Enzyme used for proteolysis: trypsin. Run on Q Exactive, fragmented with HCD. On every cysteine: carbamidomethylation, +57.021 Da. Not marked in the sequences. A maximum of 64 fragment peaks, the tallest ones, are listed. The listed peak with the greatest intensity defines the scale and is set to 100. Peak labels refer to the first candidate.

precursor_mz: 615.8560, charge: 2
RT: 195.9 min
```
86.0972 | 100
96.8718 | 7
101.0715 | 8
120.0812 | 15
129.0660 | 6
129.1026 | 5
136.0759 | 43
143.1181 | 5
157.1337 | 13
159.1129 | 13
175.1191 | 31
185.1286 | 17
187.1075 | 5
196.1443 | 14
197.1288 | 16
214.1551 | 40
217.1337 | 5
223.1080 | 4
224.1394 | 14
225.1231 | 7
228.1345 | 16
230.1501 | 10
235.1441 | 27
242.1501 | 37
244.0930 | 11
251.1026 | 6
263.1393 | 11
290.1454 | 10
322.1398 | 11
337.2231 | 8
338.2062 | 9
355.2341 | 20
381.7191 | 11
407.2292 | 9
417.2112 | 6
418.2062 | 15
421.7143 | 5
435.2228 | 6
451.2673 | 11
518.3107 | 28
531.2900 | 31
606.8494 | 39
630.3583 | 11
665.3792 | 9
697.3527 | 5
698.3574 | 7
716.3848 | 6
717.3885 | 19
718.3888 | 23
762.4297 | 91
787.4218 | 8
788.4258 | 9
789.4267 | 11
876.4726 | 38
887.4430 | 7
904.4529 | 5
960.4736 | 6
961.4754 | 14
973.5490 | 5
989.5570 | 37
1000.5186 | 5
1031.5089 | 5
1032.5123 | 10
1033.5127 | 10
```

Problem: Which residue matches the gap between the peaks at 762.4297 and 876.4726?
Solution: The step is 114.0429; asparagine (N) has residue mass 114.0429 and matches it.

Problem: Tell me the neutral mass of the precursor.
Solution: M = (m/z − 1.00728) × 2 = 1229.697 Da.

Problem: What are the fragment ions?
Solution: y1 = 175.1191, y4 = 518.3107, y5 = 665.3792, y6 = 762.4297, y6++ = 381.7191, y7 = 876.4726, y8 = 989.5570, b2 = 242.1501, b3 = 355.2341, b2-H2O = 224.1394, b2-NH3 = 225.1231, b3-H2O = 337.2231, b3-NH3 = 338.2062, b4-H2O = 451.2673, a1 = 101.0715, a2 = 214.1551, prec-H2O++ = 606.8494, internal PV = 197.1288, internal LN = 228.1345, L/I immonium = 86.0972, F immonium = 120.0812

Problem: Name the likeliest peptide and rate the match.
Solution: QLLNPFPVFR (almost certain)
Apparently also in the isolation window: YVSYALLAGDASVLQDR [z=3] - b2 = 263.1393, y2 = 290.1454, y3 = 418.2062, y4 = 531.2900, y5 = 630.3583, b6 = 697.3527, y6 = 717.3885, y7 = 788.4258, y9 = 960.4736, y10 = 1031.5089